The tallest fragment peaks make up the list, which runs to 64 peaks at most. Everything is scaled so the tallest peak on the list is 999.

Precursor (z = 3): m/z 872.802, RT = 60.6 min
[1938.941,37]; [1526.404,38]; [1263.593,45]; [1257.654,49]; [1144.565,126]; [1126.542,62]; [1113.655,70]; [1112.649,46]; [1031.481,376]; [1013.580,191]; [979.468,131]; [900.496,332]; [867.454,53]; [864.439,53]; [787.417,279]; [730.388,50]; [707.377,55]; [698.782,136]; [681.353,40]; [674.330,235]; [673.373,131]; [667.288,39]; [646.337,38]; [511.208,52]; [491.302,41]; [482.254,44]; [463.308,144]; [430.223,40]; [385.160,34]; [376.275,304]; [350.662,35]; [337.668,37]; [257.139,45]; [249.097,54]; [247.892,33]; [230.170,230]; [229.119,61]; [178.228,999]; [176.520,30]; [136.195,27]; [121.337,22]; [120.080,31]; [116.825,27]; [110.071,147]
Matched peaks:
376.275	y1
491.302	y2
864.439	y5
979.468	y6
1126.542	y7
1263.593	y8
674.330	b4
787.417	b5
900.496	b6
1013.580	b7
1112.649	b8
646.337	a4
110.071	imm. H
120.080	imm. F
230.170	intact tag
Possible peptides:
  [TMT6plex]-SNNEIILVLQHFDNC[Carbamidomethyl]VDK[TMT6plex]: 0.99
Modified residues: a TMT 6/10/11-plex tag on the N-terminus, carbamidomethylation on C15 and a TMT 6/10/11-plex tag on K18; Elemental formula: C109[13C]8H188N28[15N]2O35S; Cleavages seen: 11 of 17
Likely interfering peptide: [TMT6plex]-AGDTVGEGDLLVELE (2+, m/z 873.46): b5 673.373, b6 730.388, b9 1031.481, b10 1144.565, b11 1257.654

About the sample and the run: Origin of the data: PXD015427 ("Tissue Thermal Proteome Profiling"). Sampled organism(s): Rattus norvegicus. Digested with trypsin. The mass spectrometer used was Q Exactive, with HCD as the fragmentation method.